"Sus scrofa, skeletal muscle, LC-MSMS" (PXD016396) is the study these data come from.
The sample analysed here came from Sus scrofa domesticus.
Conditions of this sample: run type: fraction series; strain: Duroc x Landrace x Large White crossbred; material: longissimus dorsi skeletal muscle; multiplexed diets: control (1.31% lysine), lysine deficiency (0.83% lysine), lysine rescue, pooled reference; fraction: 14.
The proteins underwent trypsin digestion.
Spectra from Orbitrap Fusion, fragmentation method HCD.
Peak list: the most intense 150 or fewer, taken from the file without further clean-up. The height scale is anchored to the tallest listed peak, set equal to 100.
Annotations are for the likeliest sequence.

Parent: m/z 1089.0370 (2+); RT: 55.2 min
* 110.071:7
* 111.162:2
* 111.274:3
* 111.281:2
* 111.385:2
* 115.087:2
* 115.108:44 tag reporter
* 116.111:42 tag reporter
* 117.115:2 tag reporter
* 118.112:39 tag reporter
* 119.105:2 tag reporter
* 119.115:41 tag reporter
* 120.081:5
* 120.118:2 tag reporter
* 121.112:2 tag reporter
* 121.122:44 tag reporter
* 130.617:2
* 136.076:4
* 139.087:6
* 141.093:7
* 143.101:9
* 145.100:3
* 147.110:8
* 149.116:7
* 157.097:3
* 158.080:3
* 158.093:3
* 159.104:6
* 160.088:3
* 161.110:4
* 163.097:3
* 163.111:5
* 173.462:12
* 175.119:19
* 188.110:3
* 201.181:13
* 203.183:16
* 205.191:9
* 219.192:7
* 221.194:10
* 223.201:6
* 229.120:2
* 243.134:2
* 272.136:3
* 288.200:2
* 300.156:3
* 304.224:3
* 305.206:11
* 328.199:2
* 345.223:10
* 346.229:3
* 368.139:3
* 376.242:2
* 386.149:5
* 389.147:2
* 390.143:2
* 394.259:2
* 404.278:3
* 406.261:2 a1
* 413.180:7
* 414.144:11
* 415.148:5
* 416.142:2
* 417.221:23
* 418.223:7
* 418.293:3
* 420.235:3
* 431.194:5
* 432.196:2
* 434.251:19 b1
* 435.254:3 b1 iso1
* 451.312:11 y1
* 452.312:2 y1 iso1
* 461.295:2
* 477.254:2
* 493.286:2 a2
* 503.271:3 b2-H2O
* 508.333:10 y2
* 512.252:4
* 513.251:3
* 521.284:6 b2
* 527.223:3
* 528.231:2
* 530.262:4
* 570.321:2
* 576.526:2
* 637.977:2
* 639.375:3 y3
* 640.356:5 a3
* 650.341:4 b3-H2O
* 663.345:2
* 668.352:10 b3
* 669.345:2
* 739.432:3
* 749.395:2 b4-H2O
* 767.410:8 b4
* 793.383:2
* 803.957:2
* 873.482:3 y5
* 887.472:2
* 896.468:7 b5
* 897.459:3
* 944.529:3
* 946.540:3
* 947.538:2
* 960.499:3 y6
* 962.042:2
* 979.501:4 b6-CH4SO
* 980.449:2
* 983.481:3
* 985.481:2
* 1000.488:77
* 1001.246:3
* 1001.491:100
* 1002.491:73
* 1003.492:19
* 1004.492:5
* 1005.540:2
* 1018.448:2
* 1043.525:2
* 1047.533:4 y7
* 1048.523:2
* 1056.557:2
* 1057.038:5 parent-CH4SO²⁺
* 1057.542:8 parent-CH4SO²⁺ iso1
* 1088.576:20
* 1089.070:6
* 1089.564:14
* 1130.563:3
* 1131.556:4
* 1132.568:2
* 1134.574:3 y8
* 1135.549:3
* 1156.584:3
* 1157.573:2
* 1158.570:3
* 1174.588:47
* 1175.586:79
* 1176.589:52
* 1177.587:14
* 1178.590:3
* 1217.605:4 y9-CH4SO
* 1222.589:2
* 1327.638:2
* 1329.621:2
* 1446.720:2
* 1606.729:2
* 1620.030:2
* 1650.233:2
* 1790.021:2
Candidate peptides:
1. [iTRAQ8plex]-ESFVEM[Oxidation]SSSSFMGK[iTRAQ8plex] 0.90
Mods: an iTRAQ 8-plex tag on the N-terminus, oxidation on M6 and an iTRAQ 8-plex tag on K14
Calculated mass: 2176.0642 Da
Bonds covered: 12 of 13